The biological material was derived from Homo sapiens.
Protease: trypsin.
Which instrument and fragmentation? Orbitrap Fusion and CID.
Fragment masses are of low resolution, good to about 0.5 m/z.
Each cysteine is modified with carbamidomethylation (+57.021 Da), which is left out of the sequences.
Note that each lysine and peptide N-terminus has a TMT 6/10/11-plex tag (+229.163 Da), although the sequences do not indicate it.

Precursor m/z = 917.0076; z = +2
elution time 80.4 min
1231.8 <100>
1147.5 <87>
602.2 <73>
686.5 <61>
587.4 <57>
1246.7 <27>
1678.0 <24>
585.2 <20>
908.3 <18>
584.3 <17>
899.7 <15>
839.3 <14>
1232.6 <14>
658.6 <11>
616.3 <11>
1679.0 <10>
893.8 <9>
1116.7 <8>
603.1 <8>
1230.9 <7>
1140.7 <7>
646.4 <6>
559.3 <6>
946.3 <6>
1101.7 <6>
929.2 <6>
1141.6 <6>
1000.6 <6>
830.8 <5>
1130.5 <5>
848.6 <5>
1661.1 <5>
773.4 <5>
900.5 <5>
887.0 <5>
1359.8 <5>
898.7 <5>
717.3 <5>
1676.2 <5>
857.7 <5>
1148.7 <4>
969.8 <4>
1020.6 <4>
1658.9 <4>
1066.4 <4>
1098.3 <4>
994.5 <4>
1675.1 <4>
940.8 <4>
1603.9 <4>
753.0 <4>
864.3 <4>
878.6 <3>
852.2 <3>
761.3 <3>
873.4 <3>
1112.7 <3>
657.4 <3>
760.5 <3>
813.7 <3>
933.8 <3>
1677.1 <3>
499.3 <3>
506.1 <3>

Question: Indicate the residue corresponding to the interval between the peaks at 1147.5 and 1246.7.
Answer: The gap amounts to 99.2; the matching residue is valine (V) at residue mass 99.1.

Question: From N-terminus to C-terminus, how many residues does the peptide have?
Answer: Its length is 11 residues.

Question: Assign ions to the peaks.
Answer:
602.2 y5
717.3 y6
864.3 y7
1147.5 y9
1246.7 y10
587.4 b1
686.5 b2
969.8 b4
1116.7 b5
1231.8 b6
616.3 b6^2
1359.8 b7
1658.9 b10
584.3 y5-H2O
585.2 y5-NH3
1130.5 y9-NH3
658.6 a2
908.3 prec-H2O^2
603.1 y5 M+1
1148.7 y9 M+1
1232.6 b6 M+1

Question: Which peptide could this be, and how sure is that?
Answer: KVPWFDQQNGR, probability 99%

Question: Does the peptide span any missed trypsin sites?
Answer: The count is 1, after K1.